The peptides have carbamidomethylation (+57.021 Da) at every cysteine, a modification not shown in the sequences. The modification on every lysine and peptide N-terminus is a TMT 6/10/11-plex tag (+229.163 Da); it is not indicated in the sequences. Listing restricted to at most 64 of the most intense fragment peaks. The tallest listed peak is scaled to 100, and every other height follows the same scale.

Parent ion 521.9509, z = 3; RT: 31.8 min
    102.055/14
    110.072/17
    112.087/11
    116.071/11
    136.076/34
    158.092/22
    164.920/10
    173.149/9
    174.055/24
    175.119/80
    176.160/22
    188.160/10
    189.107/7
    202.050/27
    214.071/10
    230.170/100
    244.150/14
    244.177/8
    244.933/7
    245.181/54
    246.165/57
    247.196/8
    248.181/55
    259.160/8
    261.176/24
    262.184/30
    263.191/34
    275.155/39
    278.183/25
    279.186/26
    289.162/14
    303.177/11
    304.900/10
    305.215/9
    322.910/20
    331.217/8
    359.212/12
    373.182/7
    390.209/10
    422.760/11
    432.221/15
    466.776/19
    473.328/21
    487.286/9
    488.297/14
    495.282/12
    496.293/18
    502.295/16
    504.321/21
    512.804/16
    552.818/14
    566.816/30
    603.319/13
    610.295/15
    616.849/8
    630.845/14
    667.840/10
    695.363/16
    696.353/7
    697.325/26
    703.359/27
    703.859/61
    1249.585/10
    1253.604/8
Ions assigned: 175.119 is y1; 432.221 is y3; 495.282 is y6²⁺; 603.319 is y8²⁺; 359.212 is b1; 466.776 is b4²⁺; 502.295 is b5²⁺; 566.816 is b6²⁺; 630.845 is b7²⁺; 695.363 is b8²⁺; 158.092 is y1-NH3; 331.217 is a1; 102.055 is Imm-E; 112.087 is Imm-R-NH3; 230.170 is cleaved tag
Peptide candidates:
#1 ESEKAEQER, 99%
PTMs: only the fixed ones; Elemental formula: C59[13C]8H112N16[15N]2O24; Theoretical neutral mass: 1562.8306 Da; Precursor error: +0.2 ppm; Cleavages seen: 7 of 8; Protein match: Epidermal growth factor receptor substrate 15-like 1 (Eps15l1, Q60902); Position in protein: 874-882; Species: Mus musculus

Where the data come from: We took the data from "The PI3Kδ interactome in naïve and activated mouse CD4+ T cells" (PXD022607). Sample origin: Mus musculus. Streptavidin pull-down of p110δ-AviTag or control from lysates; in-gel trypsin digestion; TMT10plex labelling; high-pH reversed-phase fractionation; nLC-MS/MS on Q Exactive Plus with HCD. Experimental condition: material: CD4+ T cell blasts; extract: streptavidin affinity purification; mixed: p110δ-AviTag vs control pull-down, unstimulated vs TCR-stimulated. The proteins underwent trypsin digestion. Recorded with HCD fragmentation (instrument: Q Exactive Plus).